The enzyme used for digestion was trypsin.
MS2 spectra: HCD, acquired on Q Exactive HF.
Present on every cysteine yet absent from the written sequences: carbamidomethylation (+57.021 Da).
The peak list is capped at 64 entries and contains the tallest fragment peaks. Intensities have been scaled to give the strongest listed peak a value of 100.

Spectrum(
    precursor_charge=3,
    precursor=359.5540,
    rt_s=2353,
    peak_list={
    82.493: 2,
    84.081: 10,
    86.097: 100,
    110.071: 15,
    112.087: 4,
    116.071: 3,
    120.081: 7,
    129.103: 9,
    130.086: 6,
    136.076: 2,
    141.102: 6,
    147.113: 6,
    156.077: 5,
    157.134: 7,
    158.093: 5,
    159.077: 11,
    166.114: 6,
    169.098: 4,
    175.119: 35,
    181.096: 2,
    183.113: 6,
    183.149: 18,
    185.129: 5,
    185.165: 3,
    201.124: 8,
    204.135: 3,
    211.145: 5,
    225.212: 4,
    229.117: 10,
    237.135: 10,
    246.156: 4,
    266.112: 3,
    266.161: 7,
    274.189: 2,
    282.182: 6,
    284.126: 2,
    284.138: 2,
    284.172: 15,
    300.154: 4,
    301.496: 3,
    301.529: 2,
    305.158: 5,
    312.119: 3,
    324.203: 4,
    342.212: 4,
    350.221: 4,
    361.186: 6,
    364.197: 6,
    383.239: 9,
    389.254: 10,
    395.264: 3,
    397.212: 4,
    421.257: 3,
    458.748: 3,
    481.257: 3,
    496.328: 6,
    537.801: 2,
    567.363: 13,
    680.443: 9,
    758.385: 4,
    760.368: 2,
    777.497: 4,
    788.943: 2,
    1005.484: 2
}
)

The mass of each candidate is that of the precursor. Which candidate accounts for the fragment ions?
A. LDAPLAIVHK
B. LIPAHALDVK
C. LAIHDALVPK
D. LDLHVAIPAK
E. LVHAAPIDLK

Which one? A, LDAPLAIVHK.

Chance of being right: 99%
Peaks accounted for: 86.097 imm. L/I, 183.149 int(PL-CO), 284.172 y(2), 110.071 imm. H, 567.363 y(5), 84.081 imm. K-NH3, 229.117 b(2), 237.135 int(VH), 389.254 y(7)++, 129.103 y(1)-H2O, 383.239 y(3), 680.443 y(6), 201.124 a(2), 266.161 y(2)-H2O, 157.134 int(LA-CO), 147.113 y(1), 496.328 y(4), 282.182 int(APL), 130.086 y(1)-NH3, 141.102 int(AP-CO), 185.129 int(LA), 211.145 int(PL), 169.098 int(AP), 397.212 b(4), 300.154 b(3), 777.497 y(7), 350.221 int(IVH), 421.257 int(AIVH), 395.264 int(PLAI), 284.126 int(DAP)